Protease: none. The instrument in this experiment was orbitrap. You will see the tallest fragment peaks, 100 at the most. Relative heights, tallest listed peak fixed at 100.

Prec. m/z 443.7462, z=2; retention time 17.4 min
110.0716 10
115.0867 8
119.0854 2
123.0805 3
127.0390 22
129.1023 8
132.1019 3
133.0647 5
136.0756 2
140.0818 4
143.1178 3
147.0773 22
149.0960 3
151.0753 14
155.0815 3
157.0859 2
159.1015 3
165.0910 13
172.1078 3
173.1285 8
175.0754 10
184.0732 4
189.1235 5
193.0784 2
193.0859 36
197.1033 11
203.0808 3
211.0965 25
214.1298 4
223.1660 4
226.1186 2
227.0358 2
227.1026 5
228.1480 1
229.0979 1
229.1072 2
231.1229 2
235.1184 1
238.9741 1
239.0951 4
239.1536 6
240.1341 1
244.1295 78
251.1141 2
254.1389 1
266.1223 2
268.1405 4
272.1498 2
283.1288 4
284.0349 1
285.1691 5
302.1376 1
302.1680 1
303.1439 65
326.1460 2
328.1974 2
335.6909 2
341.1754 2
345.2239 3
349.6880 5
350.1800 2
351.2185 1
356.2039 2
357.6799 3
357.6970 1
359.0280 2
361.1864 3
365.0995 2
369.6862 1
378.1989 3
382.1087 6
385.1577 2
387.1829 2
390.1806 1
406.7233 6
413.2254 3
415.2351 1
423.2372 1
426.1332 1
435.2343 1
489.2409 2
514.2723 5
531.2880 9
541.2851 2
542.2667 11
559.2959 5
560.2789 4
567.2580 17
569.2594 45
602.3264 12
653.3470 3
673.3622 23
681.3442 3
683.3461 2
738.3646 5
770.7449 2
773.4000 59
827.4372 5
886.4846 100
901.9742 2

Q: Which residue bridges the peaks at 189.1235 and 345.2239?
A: A residue mass of 156.1011, that of arginine (R), matches the observed gap of 156.1004.

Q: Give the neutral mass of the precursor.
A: 885.478 Da, the result of (m/z minus 1.00728) times 2.

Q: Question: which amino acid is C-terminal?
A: Leucine or isoleucine, i.e. L/I.

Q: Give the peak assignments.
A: y1+ +L = 132.1019, y2+ +G = 189.1235, y3+ +R = 345.2239, y5+ +GE = 531.2880, y6+ +A = 602.3264, y7+ +A = 673.3622, y8++ +R = 415.2351, b2+ +GR = 214.1298, b3+ +A = 285.1691, b4+ +A = 356.2039, b5+ +G = 413.2254, b6+ +E = 542.2667, b7++ +R = 349.6880, b8++ +G = 378.1989, y3-NH3+ = 328.1974, y8-NH3++ = 406.7233, b2-NH3+ = 197.1033, b3-NH3+ = 268.1405, b7-NH3+ = 681.3442, b7-NH3++ = 341.1754, b8-NH3+ = 738.3646, b8-NH3++ = 369.6862, a6+ = 514.2723, p-NH3++ = 435.2343, p+ = 886.4846

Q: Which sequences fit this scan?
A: GRAAGERGL
Match confidence: 0.99

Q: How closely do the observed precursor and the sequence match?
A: By calculation the m/z is 443.7463, which means an error of -0.2 ppm.

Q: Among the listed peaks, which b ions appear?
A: b2, b3, b4, b5, b6, b7 and b8.